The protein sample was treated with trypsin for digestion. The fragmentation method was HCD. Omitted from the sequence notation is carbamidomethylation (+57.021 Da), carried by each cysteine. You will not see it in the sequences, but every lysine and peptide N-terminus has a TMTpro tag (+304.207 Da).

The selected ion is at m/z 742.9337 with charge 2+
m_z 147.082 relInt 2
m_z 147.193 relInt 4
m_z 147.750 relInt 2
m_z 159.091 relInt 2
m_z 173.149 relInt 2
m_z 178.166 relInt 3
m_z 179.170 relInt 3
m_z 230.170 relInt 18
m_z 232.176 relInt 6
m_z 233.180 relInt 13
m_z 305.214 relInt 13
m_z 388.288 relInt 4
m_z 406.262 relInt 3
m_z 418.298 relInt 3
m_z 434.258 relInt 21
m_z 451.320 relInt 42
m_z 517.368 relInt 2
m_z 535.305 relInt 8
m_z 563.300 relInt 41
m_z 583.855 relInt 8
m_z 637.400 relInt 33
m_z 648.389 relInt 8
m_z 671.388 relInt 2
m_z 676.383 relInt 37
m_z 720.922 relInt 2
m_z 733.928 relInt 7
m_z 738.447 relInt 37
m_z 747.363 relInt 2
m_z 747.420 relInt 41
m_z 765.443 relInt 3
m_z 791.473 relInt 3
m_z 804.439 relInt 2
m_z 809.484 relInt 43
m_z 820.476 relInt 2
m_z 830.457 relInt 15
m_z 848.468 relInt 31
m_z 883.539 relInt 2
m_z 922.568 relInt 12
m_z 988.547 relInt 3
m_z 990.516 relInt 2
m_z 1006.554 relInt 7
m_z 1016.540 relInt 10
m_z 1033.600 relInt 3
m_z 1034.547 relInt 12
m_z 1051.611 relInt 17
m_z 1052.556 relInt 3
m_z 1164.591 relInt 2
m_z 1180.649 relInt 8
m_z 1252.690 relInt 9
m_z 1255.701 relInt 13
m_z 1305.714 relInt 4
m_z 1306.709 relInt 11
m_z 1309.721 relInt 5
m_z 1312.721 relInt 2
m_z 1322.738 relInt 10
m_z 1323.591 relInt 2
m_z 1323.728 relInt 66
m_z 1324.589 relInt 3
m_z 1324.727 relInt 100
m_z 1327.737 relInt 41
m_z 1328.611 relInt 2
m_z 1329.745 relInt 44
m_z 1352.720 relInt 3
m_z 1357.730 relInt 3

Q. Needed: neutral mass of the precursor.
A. Take the m/z, subtract 1.00728, multiply what remains by 2, and you get 1483.853 Da.

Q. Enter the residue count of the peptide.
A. Number of residues: 7.

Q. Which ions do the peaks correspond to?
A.
451.32  y1
637.40  y2
738.45  y3
809.48  y4
922.57  y5
1051.61  y6
434.26  b1
563.30  b2
676.38  b3
747.42  b4
848.47  b5
1034.55  b6
791.47  y4-H2O
1033.60  y6-H2O
830.46  b5-H2O
1016.54  b6-H2O
406.26  a1
535.31  a2
648.39  a3
820.48  a5
1006.55  a6
733.93  prec-H2O++
159.09  imm W
305.21  whole tag

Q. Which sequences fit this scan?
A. EEIATWK
Posterior probability: 0.99

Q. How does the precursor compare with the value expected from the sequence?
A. Taking 742.9339 as the calculated m/z, the error equals -0.2 ppm.